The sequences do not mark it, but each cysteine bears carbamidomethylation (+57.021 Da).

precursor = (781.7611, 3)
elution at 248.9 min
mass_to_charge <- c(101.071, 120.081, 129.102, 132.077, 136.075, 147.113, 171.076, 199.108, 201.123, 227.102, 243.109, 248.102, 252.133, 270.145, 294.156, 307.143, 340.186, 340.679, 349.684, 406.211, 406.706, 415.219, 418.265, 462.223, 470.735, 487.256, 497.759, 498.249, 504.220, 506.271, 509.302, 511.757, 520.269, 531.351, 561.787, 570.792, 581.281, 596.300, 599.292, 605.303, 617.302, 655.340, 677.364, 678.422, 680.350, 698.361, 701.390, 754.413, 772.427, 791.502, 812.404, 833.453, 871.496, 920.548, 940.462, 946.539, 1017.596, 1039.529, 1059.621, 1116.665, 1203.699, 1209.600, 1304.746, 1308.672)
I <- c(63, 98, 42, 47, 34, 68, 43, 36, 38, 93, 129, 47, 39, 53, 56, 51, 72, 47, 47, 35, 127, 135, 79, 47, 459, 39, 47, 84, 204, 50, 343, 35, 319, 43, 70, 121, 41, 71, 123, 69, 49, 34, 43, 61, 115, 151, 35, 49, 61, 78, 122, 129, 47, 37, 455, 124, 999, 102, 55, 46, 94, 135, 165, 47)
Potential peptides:
1) (+43.01)-IHGFTVNQVTSVPELFLTAVK | 0.99
Formula: C108H171N27O31
Calculated mass: 2342.2634 Da
Precursor error: -0.8 ppm
Share of listed intensity explained: 79%
Bond coverage: 16 of 20
Taxon: Homo sapiens
Peak assignments: 101.07 (immonium Q), 120.08 (immonium F), 129.10 (a1), 147.11 (y1), 199.11 (PE-CO internal), 201.12 (y4-NH3^2), 227.10 (PE internal), 243.11 (NQ internal), 294.16 (b2), 340.19 (PEL internal), 340.68 (b6-H2O^2), 349.68 (b6^2), 406.71 (b7^2), 418.27 (y4), 462.22 (b8-NH3^2), 470.74 (b8^2), 487.26 (PELF internal), 498.25 (b4), 509.30 (y9^2), 511.76 (b9-NH3^2), 520.27 (b9^2), 531.35 (y5), 561.79 (b10-H2O^2), 570.79 (b10^2), 581.28 (b5-H2O), 599.29 (b5), 605.30 (b11-H2O^2), 678.42 (y6), 680.35 (b6-H2O), 698.36 (b6), 701.39 (PELFLT internal), 791.50 (y7), 812.40 (b7), 920.55 (y8), 940.46 (b8), 1017.60 (y9), 1039.53 (b9), 1116.67 (y10), 1203.70 (y11), 1209.60 (b11-H2O), 1304.75 (y12), 1308.67 (b12-H2O)

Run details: The sample under study is from Homo sapiens. Recorded for this sample: material: cell line; strain: 59M. Protease used: trypsin. Fragmentation = HCD.